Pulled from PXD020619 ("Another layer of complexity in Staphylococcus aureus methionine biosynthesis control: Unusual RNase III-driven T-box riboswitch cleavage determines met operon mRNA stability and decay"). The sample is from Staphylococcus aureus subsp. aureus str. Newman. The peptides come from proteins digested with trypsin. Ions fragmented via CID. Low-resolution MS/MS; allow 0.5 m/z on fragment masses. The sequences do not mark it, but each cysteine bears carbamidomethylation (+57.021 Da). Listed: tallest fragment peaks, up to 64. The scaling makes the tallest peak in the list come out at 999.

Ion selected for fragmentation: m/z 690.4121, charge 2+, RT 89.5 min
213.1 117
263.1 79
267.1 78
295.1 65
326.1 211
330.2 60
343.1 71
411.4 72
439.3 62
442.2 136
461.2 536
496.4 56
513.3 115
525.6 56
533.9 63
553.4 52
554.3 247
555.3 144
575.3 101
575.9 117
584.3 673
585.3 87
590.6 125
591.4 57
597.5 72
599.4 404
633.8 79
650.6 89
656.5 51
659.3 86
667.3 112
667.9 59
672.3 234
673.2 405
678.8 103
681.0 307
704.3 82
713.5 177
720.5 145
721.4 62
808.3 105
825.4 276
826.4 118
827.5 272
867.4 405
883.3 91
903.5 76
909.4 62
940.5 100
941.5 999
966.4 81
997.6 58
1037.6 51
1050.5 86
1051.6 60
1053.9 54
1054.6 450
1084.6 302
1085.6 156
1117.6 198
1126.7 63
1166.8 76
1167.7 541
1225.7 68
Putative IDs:
* IVLINNGTLGMVK[Label:13C(6)15N(2)] [firm]
Mods: a heavy SILAC label on K13
Molecular formula: C55[13C]6H110N14[15N]2O17S
Monoisotopic mass: 1378.8098 Da
Matched intensity: 45%
Source protein: Acetolactate synthase (ilvB, A0A0H3K9N7)
Location: 493-505
Organism: Staphylococcus aureus
Residues whose order the peaks leave open: I1-V2, G10-M11
What each peak is:
  213.1 b2
  411.4 a4
  439.3 b4
  442.2 y4
  553.4 b5
  555.3 y5
  584.3 y11++
  656.5 y6
  667.3 b6
  681.0 p-H2O++
  713.5 y7
  825.4 b8
  826.4 b8 isotope
  827.5 y8
  941.5 y9
  1037.6 y10-NH3
  1054.6 y10
  1126.7 b11
  1167.7 y11
  1225.7 b12